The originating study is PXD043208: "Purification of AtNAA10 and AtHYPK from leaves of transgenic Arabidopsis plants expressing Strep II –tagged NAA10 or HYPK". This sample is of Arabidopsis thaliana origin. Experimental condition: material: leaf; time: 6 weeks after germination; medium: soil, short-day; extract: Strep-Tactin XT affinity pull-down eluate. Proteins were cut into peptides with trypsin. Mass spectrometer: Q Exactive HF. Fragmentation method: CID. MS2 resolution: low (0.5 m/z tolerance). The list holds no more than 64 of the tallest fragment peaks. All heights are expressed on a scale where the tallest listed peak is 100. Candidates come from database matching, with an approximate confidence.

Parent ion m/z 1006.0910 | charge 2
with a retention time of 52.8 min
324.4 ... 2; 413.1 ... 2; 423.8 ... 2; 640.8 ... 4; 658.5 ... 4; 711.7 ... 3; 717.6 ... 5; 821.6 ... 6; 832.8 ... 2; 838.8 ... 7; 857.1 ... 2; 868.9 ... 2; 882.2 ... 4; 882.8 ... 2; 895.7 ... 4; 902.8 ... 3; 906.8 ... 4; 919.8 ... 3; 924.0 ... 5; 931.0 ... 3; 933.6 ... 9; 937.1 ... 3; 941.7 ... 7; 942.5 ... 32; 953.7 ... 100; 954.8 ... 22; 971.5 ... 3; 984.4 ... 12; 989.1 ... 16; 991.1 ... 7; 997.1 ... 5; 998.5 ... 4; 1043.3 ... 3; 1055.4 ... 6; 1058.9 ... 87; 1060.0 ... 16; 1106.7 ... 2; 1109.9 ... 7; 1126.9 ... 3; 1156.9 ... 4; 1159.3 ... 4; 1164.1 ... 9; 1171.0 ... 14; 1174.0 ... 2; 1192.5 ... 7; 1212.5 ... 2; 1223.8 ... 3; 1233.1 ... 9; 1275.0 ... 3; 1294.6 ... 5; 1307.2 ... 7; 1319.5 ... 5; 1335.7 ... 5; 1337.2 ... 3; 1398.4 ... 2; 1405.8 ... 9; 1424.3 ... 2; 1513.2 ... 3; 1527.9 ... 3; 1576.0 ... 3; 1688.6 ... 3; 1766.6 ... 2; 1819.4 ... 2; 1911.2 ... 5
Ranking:
1. ALAALRLEDLRIPPAYTK | about even
Neutral mass: 2010.167 Da
Peak labels:
658.5  y6-H2O
821.6  b8-NH3
838.8  b8
953.7  b9
954.8  b9 M+1
1058.9  y9
1060.0  y9 M+1
1156.9  y10-NH3
1174.0  y10
1513.2  b14-NH3